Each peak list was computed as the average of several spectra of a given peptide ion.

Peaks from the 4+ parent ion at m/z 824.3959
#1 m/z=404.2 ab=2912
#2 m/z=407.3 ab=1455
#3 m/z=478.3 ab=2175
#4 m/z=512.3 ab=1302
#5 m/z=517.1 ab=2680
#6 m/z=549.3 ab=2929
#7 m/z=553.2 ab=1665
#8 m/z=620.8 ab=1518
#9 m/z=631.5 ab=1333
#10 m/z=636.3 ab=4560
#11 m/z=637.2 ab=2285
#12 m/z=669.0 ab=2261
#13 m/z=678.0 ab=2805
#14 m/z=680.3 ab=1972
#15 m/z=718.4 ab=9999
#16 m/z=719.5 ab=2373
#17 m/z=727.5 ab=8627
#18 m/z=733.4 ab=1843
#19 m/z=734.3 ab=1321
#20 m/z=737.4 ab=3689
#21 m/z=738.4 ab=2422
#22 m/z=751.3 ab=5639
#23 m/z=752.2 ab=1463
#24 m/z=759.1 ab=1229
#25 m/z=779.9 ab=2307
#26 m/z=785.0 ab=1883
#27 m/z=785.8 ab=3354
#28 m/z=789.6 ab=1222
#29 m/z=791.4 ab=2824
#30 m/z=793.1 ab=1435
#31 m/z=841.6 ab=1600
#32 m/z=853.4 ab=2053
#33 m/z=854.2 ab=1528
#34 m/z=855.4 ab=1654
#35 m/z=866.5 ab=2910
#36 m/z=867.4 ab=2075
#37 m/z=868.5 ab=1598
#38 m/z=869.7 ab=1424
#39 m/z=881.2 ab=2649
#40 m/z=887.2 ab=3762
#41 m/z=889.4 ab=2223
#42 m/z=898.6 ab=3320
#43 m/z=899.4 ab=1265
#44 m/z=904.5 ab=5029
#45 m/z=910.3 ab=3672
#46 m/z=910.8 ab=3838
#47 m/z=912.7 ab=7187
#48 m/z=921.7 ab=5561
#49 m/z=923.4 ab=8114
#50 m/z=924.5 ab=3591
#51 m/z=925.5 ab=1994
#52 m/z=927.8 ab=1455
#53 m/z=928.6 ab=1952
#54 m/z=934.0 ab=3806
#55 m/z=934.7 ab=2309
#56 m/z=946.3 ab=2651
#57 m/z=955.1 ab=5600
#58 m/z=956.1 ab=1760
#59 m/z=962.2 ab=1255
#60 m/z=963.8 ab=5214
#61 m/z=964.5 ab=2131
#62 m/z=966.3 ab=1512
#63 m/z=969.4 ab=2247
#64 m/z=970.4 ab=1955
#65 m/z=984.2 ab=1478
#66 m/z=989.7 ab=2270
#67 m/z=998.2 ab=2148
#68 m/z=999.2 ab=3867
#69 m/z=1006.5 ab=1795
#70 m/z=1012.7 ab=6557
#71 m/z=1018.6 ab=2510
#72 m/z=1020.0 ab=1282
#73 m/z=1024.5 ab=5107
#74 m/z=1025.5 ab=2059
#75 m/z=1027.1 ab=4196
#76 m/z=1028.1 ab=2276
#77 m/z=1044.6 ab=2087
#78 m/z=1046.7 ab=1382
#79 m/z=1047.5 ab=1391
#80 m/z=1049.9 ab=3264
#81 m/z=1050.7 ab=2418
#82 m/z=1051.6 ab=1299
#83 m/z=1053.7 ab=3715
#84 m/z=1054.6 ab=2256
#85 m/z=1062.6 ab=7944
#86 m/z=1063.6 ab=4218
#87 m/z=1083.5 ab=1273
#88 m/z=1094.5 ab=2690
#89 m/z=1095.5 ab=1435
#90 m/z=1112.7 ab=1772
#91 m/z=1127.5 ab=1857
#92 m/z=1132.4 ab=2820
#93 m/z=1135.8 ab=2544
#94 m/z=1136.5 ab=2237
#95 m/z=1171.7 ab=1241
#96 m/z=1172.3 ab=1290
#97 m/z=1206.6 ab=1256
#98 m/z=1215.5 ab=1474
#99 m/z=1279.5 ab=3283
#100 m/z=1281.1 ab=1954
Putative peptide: EAEGSHIM(ox)LGAQNVDLNLSGAFTGETSAAM(ox)LK, probability 99%
PTMs: oxidation on M8 and oxidation on M30 | Chemical formula: C138H224N38O51S2 | Share of listed intensity explained: 34% | Backbone bonds with an ion: 17 of 31 | From protein: Triosephosphate isomerase (tpiA, P0A858) | Residues: 53-84 | Species: Escherichia coli
Fragment annotation: 407.3 y3, 478.3 y4, 549.3 y5, 620.8 b12++, 636.3 y6, 637.2 y6 isotope, 678.0 b13++, 727.5 b14++, 737.4 y7, 785.0 b15++, 841.6 b16++, 866.5 y8, 867.4 y8 isotope, 898.6 b17++, 921.7 y18++, 923.4 y9, 924.5 y9 isotope, 955.1 b18++, 1006.5 y10-H2O, 1024.5 y10, 1025.5 y10 isotope, 1027.1 b20++, 1062.6 b21++, 1094.5 b11-H2O, 1095.5 b11-H2O isotope, 1171.7 y11, 1279.5 b25++

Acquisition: Material from Escherichia coli was analysed. Ions fragmented via CID. The fragment scans are low resolution (about ±0.5 m/z).